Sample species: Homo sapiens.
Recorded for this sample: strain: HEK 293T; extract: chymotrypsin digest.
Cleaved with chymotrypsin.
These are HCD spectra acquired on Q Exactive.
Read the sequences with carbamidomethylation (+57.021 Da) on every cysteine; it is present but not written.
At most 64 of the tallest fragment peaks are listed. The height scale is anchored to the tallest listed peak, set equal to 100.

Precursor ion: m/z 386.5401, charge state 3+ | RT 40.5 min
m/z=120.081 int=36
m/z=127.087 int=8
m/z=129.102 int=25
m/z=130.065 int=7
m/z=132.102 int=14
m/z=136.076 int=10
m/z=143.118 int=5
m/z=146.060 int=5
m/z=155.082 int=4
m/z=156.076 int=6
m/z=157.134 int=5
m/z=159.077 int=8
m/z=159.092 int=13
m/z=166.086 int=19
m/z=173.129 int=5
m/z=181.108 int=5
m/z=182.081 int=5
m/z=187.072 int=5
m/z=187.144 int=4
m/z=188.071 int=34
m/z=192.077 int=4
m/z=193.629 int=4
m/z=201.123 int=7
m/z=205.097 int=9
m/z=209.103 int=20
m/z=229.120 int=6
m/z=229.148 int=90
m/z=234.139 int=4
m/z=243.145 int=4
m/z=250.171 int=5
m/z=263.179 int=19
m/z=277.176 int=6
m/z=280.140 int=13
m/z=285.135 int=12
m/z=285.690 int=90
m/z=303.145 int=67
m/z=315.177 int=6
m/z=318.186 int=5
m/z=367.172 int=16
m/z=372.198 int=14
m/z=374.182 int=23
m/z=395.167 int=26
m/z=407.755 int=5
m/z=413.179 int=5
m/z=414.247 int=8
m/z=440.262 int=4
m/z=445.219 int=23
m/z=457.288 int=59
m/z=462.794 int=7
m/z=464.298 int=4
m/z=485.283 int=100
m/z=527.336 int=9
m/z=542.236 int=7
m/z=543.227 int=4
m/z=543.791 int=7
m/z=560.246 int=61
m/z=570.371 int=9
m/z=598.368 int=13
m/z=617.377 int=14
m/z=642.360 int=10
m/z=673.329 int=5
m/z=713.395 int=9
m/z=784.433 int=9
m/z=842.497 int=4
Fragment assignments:
166.086  y(1) +F
303.145  y(2) +H
374.182  y(3) +A
445.219  y(4) +A
560.246  y(5) +D
673.329  y(6) +L
543.791  y(10)^2
159.077  b(2) +AS
315.177  b(3) +R
372.198  b(4) +G
485.283  b(5) +L
243.145  b(5)^2
598.368  b(6) +L
713.395  b(7) +D
784.433  b(8) +A
285.135  y(2)-18
542.236  y(5)-18
234.139  b(5)-18^2
457.288  a(5)
570.371  a(6)
280.140  int. AAH
395.167  int. DAAH
414.247  int. SRGL
120.081  Imm-F
Assignment: ASRGLLDAAHF (high, 99%)
Modifications: none | Explained intensity: 52% | Bond coverage: 10 of 10 | Measured neutral mass: 1156.598 Da | Residues the ladder does not order: none